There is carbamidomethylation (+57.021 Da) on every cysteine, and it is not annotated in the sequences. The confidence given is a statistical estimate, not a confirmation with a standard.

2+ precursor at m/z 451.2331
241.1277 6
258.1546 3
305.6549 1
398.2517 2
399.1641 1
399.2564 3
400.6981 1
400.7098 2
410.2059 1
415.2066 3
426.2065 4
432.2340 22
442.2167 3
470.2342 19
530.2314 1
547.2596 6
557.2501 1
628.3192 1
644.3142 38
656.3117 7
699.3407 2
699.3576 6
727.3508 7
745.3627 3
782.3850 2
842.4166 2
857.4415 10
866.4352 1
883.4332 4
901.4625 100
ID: TRPDWAR
Match confidence: 99%
Mods: none; Cleavages seen: 6 of 6; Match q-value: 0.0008; Cleavage: one end was not made by the enzyme; Order not shown by the fragments: none
Assignments: 241.1277 b2-NH3; 258.1546 b2; 399.1641 internal-PDW; 400.7098 y6++; 415.2066 y3-NH3; 432.2340 y3; 470.2342 b4; 530.2314 y4-NH3; 547.2596 y4; 628.3192 a5; 644.3142 y5; 656.3117 b5; 699.3576 a6; 727.3508 b6; 901.4625 prec

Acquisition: Sample organism: Caulobacter vibrioides NA1000. Sample details: strain: NA1000; material: whole cells. The peptides result from digestion with trypsin. The instrument in this experiment was timsTOF Pro.